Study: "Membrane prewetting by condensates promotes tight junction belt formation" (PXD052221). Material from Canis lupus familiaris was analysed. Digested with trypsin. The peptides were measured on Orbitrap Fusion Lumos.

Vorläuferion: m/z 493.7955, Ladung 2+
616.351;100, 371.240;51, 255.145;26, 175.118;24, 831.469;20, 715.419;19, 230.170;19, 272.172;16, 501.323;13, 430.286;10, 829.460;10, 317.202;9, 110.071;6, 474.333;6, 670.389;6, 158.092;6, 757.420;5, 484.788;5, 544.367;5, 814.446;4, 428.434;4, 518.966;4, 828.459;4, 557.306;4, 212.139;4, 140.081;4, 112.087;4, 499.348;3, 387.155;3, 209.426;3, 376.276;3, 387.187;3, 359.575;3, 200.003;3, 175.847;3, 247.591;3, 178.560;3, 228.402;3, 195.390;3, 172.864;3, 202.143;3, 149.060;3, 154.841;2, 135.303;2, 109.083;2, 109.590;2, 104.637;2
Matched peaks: 175.12 (y1 +R), 272.17 (y2 +P), 371.24 (y3 +V), 557.31 (y5 +AD), 670.39 (y6 +L), 317.20 (b1 +[+229.1629]-S), 430.29 (b2 +L), 501.32 (b3 +A), 616.35 (b4 +D), 715.42 (b5 +V), 158.09 (y1-NH3), 255.15 (y2-NH3), 484.79 (precursor-H2O++), 112.09 (immonium R-NH3), 230.17 (intact tag)
Best match: [+229.1629]-SLADVPR - high
Elemental formula: C40[13C]4H76N11[15N]O13
Theoretical neutral mass: 985.5759 Da
Intensity explained: 70%
Bonds covered: 6 of 6
Stretches of unproven order: none